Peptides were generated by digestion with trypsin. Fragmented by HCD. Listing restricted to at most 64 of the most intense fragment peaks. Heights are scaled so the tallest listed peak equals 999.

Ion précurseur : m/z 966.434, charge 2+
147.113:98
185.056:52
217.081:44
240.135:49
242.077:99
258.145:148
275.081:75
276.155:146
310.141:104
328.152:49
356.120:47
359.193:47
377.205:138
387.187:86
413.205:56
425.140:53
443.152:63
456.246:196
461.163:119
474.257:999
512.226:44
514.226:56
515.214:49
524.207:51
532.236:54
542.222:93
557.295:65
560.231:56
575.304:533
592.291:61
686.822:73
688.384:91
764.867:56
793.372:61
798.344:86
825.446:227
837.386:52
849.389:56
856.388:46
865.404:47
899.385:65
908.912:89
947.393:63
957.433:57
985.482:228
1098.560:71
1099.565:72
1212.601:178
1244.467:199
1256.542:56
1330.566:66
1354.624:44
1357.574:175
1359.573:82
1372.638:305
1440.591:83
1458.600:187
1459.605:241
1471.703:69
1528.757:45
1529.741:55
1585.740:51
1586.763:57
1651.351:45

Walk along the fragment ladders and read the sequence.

In neutral form, the 2+ precursor at m/z 966.434 has a mass of 1930.853 Da.

y series, reading in from the C-terminus, initial value water plus a proton (19.018):
y1 147.113: +128.095 = K
y2 276.155: +129.042 = E
y3 377.205: +101.050 = T
y4 474.257: +97.052 = P
y5 575.304: +101.047 = T
y6 688.384: +113.080 = L/I
y7 825.446: +137.062 = H
y8 985.482: +160.036 = C(+57.02)
y9 1098.560: +113.078 = L/I
y10 1212.601: +114.041 = N
y11 1372.638: +160.037 = C(+57.02)
y12 1471.703: +99.065 = V
y? 1585.740: +114.037 = a gap consistent with N, or G + G
From: last y ion; to: whole peptide (MH+); difference: 346.12 = perhaps C(+57.02) + W (order unknown)

The b-ion series, read from the N-terminus, with a start of 1.007 (one proton):
b? 461.163: +460.156 = a gap that this step does not resolve
b? 560.231: +99.068 = V
b? 947.393: +387.162 = a gap that this step does not resolve
b? 1244.467: +297.074 = perhaps C(+57.02) + H (order unknown)
b? 1458.600: +214.133 = perhaps L/I + T (order unknown)

Sequence with mass gaps: [gap 346.12][gap 114.037]VC[+57.0215]NLC[+57.0215]HLTPTEK. L = Leu or Ile.

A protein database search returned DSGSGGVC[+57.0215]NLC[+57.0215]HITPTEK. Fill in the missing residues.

DSGS weighs 346.112, for the gap of 346.12.
GG weighs 114.043, for the gap of 114.037.
Calculated mass 1930.851 Da; observed 1930.853 Da.

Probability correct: 0.99
Fragment matches: {"474.257": "y_4", "575.304": "y_5", "1372.638": "y_11", "1459.605": "b_14 iso1", "985.482": "y_8", "825.446": "y_7", "1244.467": "b_12", "456.246": "y_4-H2O", "1458.600": "b_14", "1212.601": "y_10", "1357.574": "b_13", "258.145": "y_2-H2O", "276.155": "y_2", "377.205": "y_3", "461.163": "b_6", "310.141": "internal PTE-H2O", "242.077": "b_3-H2O", "147.113": "y_1", "542.222": "b_7-H2O", "688.384": "y_6", "908.912": "y_17(2+)", "1440.591": "b_14-H2O", "275.081": "internal C[+57.0215]N", "686.822": "y_11(2+)", "1099.565": "y_9 iso1", "1098.560": "y_9", "1471.703": "y_12", "557.295": "y_5-H2O", "443.152": "b_6-H2O", "947.393": "b_10", "793.372": "y_14(2+)", "957.433": "precursor-H2O(2+)", "560.231": "b_7", "764.867": "y_13(2+)", "532.236": "a_7", "185.056": "b_2-H2O", "1585.740": "y_14", "328.152": "internal PTE", "865.404": "y_16(2+)", "359.193": "y_3-H2O", "856.388": "y_16-H2O(2+)", "1354.624": "y_11-H2O", "512.226": "internal C[+57.0215]HIT"}